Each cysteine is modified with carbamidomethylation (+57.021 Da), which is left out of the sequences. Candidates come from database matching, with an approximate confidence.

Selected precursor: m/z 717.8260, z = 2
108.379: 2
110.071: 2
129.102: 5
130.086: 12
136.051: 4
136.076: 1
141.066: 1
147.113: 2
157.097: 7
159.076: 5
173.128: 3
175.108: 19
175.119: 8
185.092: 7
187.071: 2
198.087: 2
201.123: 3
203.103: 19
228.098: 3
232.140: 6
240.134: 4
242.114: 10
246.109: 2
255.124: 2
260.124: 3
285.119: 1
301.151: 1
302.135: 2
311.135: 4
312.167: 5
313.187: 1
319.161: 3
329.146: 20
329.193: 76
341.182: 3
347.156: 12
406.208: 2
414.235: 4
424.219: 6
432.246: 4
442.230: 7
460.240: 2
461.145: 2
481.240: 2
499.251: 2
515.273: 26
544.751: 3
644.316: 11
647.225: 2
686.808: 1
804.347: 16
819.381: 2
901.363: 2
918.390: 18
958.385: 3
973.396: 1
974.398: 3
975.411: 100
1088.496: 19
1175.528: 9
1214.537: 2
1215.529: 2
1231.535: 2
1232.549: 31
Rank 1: TTGSIGNCEWPGR (confidence 99%)
Chemical formula: C59H91N19O21S
Calculated mass: 1433.6358 Da
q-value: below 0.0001
Explained peaks: internal-TG-H2O (141.066) | internal-TG (159.076) | internal-SI-CO (173.128) | a(2) (175.108) | y(1) (175.119) | b(2)-H2O (185.092) | internal-SI (201.123) | b(2) (203.103) | internal-TGS-H2O (228.098) | y(2) (232.140) | b(3)-H2O (242.114) | internal-TGS (246.109) | b(3) (260.124) | y(3)-NH3 (312.167) | a(4) (319.161) | b(4)-H2O (329.146) | y(3) (329.193) | b(4) (347.156) | a(5) (432.246) | b(5)-H2O (442.230) | b(5) (460.240) | internal-GNCE (461.145) | b(6)-H2O (499.251) | y(4) (515.273) | y(9)++ (544.751) | y(5) (644.316) | y(6) (804.347) | y(7)-NH3 (901.363) | y(7) (918.390) | y(8)-NH3 (958.385) | y(8) (975.411) | y(9) (1088.496) | y(10) (1175.528) | y(11)-H2O (1214.537) | y(11)-NH3 (1215.529) | y(11) (1232.549)

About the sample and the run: The study covers Sulfurospirillum multivorans and Sulfurospirillum cavolei NBRC 109482. Conditions of this sample: material: cells; extract: crude extract, short SDS gel cleanup. The protease here was trypsin. Mass spectrometer Orbitrap Fusion, fragmentation HCD.